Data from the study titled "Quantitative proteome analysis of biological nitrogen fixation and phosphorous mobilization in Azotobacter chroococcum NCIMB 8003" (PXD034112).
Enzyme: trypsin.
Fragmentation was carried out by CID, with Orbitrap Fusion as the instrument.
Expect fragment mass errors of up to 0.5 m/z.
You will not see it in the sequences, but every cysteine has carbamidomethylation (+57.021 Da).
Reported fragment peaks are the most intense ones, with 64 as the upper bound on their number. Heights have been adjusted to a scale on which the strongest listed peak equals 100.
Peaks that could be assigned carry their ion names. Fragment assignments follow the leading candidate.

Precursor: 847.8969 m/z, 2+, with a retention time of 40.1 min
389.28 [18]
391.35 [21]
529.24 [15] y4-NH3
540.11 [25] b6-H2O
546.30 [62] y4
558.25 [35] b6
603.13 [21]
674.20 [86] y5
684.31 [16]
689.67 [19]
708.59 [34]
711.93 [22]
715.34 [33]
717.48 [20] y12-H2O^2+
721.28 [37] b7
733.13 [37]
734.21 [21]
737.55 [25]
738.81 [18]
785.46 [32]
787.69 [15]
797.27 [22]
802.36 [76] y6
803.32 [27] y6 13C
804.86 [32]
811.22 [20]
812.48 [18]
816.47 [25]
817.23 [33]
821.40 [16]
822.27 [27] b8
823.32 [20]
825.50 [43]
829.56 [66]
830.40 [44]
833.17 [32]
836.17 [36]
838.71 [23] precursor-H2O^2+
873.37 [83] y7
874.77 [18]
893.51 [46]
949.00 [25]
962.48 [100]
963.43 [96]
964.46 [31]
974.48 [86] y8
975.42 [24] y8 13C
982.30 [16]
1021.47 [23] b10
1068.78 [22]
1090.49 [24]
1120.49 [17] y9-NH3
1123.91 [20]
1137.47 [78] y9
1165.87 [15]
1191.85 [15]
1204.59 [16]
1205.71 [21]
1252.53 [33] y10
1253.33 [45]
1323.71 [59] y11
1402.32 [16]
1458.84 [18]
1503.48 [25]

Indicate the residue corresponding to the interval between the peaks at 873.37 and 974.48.
The peaks are 101.11 apart, matching threonine (T) with residue mass 101.05.

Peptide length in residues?
15 residues long.

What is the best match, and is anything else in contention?
DGAQADYTAQQEEIR [very high]

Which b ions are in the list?
b6, b7, b8 and b10.

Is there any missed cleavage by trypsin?
None were missed.

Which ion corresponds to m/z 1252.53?
The ion y10 accounts for m/z 1252.53: the last 10 residues (DYTAQQEEIR), charge 1+.

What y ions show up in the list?
y4, y5, y6, y7, y8, y9, y10 and y11.